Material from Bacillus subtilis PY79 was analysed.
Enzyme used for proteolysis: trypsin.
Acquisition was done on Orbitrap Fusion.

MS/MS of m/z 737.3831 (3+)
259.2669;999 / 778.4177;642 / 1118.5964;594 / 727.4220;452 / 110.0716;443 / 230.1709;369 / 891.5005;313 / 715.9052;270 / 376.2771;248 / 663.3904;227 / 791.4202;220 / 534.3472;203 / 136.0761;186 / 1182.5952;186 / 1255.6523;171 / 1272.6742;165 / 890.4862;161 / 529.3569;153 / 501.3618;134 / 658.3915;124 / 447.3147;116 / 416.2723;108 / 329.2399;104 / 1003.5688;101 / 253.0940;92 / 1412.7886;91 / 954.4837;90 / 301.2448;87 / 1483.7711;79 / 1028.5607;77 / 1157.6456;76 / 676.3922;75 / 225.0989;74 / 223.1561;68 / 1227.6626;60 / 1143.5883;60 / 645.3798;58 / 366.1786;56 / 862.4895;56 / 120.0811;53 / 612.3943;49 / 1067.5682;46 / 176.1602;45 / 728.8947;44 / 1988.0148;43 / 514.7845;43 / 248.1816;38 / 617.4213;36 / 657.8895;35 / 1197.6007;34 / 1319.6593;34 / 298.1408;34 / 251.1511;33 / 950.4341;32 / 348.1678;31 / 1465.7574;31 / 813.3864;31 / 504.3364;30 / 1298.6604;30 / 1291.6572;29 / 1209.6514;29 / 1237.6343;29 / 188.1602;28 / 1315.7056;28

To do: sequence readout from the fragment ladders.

Precursor m/z 737.3831, charge 3+, neutral mass 2209.127 Da.

y ladder (C-terminus first), start = water + proton (19.018):
y1 376.2771: +357.2593 = K(+229.16)
y2 447.3147: +71.0376 = A
y3 534.3472: +87.0325 = S
y4 663.3904: +129.0432 = E
y5 778.4177: +115.0273 = D
y6 891.5005: +113.0828 = L/I
y7 1028.5607: +137.0602 = H
y8 1143.5883: +115.0276 = D
Whole peptide (MH+) minus the last y ion: 1066.55 = an open gap

We read the b series from the N-terminus, starting from a proton (1.007):
b1 329.2399: +328.2326 = V with the terminal +229.16
b2 416.2723: +87.0324 = S
b3 529.3569: +113.0846 = L/I
b4 676.3922: +147.0353 = M(+15.99)
b5 791.4202: +115.0280 = D
b6 954.4837: +163.0635 = Y
b7 1067.5682: +113.0845 = L/I
b8 1182.5952: +115.0270 = D
b9 1319.6593: +137.0641 = H

Result: (tmt)-VSIM(ox)DYLDHIDESAK(tmt), 2209.134 Da (calculated). The mass differences alone cannot distinguish L from I.

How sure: almost certain, 99%
Annotation: immonium H (110.0716) | immonium Y (136.0761) | internal HI-CO (223.1561) | internal DH-CO (225.0989) | intact tag (230.1709) | internal HI (251.1511) | internal DH (253.0940) | a1 (301.2448) | b1 (329.2399) | internal LDH (366.1786) | y1 (376.2771) | b2 (416.2723) | y2 (447.3147) | a3 (501.3618) | y7++ (514.7845) | b3 (529.3569) | y3 (534.3472) | b4-CH4SO (612.3943) | y4-H2O (645.3798) | y4 (663.3904) | b4 (676.3922) | b5-CH4SO (727.4220) | y5 (778.4177) | b5 (791.4202) | b6-CH4SO (890.4862) | y6 (891.5005) | b6 (954.4837) | b7-CH4SO (1003.5688) | y7 (1028.5607) | b7 (1067.5682) | b8-CH4SO (1118.5964) | y8 (1143.5883) | b8 (1182.5952) | b9-CH4SO (1255.6523) | a9 (1291.6572) | b9 (1319.6593) | b11-CH4SO (1483.7711)